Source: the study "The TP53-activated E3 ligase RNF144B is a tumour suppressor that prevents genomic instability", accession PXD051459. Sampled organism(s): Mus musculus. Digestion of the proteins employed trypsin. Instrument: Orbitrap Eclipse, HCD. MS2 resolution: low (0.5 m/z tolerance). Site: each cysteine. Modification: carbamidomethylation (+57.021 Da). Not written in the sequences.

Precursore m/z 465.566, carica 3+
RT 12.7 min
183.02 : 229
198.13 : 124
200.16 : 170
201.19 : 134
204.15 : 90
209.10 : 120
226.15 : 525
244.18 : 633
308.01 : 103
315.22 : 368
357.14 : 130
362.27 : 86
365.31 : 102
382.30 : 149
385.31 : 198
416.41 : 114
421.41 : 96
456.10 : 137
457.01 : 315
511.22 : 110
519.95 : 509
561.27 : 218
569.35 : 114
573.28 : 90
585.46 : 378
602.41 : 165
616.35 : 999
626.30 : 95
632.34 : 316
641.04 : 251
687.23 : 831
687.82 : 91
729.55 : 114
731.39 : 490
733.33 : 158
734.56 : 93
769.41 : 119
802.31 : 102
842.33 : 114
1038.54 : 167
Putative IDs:
* PQMPTAHAAQSQK, 0.99
Modified residues: none
Chemical formula: C58H95N19O19S
Theoretical neutral mass: 1393.6772 Da
Intensity explained: 34%
Backbone bonds with an ion: 6 of 12
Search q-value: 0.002
Protein match: Ubiquitin-associated protein 2 (Ubap2, Q91VX2)
Position in protein: 17-29
Protein's organism: Mus musculus
Neutral mass: 1393.676 Da
Peaks accounted for:
183.02 : 229 "unknown"
198.13 : 124 "a2"
200.16 : 170 "unknown"
201.19 : 134 "unknown"
204.15 : 90 "unknown"
209.10 : 120 "b2-NH3"
226.15 : 525 "b2"
244.18 : 633 "unknown"
308.01 : 103 "unknown"
315.22 : 368 "unknown"
357.14 : 130 "b3"
362.27 : 86 "y3"
365.31 : 102 "unknown"
382.30 : 149 "b7^2"
385.31 : 198 "y7^2"
416.41 : 114 "unknown"
421.41 : 96 "unknown"
456.10 : 137 "unknown"
457.01 : 315 "unknown"
511.22 : 110 "unknown"
519.95 : 509 "y10^2"
561.27 : 218 "y5"
569.35 : 114 "unknown"
573.28 : 90 "unknown"
585.46 : 378 "y11^2"
602.41 : 165 "unknown"
616.35 : 999 "unknown"
626.30 : 95 "b6"
632.34 : 316 "y6"
641.04 : 251 "unknown"
687.23 : 831 "unknown"
687.82 : 91 "unknown"
729.55 : 114 "unknown"
731.39 : 490 "unknown"
733.33 : 158 "unknown"
734.56 : 93 "unknown"
769.41 : 119 "y7"
802.31 : 102 "unknown"
842.33 : 114 "unknown"
1038.54 : 167 "y10"